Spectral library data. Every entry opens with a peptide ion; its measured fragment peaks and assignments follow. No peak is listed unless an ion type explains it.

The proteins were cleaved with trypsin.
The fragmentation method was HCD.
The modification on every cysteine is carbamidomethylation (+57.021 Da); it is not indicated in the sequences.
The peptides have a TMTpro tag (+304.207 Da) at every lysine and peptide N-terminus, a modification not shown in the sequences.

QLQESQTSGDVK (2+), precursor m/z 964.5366
305.215 29 cleaved tag
405.279 21 a1
433.273 100 b1
451.320 77 y1
518.362 11 a2
546.358 47 b2
550.389 73 y2
646.421 8 a3
665.416 11 y3
674.416 48 b3
722.438 27 y4
775.465 10 a4
803.459 48 b4
809.469 31 y5
890.491 19 b5
910.517 28 y6
955.528 11 prec-H2O++
956.024 18 prec-NH3++
990.555 9 a6
1000.539 9 b6-H2O
1018.550 26 b6
1021.548 7 y7-NH3
1038.575 10 y7
1119.598 16 b7
1125.609 30 y8
1206.634 9 b8
1254.650 15 y9
1365.684 7 y10-NH3
1378.677 47 b10
1382.713 9 y10
1477.748 13 b11
1495.792 16 y11
Chance of being right: 0.99